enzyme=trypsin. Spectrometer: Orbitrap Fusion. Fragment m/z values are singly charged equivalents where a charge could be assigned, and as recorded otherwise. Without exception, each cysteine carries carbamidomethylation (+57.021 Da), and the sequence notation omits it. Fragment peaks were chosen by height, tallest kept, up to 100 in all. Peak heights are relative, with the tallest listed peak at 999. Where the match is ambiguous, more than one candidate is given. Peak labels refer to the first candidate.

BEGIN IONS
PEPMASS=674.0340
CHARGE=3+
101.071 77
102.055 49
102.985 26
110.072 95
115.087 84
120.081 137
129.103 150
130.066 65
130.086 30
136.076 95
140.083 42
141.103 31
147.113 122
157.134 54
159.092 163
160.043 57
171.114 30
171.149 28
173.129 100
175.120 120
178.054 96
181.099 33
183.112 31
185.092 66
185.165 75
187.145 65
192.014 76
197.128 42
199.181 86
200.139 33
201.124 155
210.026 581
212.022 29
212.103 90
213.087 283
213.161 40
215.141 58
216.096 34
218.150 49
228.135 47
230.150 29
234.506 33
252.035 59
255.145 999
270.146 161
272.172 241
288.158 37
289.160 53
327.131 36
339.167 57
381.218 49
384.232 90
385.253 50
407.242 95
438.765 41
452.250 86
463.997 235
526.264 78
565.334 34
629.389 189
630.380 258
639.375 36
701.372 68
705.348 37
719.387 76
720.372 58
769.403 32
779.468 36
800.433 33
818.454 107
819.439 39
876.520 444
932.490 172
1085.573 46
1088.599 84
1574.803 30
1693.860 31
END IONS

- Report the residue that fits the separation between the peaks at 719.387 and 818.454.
  Gap 99.067: valine (V), residue mass 99.068.

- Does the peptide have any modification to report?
  None.

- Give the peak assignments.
  147.11 = y1, 218.15 = y2, 381.22 = y3, 452.25 = y4, 565.33 = y5, 779.47 = y7, 876.52 = y8, 438.77 = y8^2+, 1088.60 = y10, 213.16 = b2, 407.24 = b4, 719.39 = b7, 818.45 = b8, 932.49 = b9, 129.10 = y1-18, 130.09 = y1-17, 200.14 = y2-18, 201.12 = y2-17, 701.37 = b7-18, 800.43 = b8-18, 185.17 = a2, 327.13 = internal NPD, 526.26 = internal PNTVN, 110.07 = imm. H, 136.08 = imm. Y

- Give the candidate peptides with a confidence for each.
  LVGHPNTVNPDPTLLAYAK
Probability correct: 0.99
Lower-ranked matches: -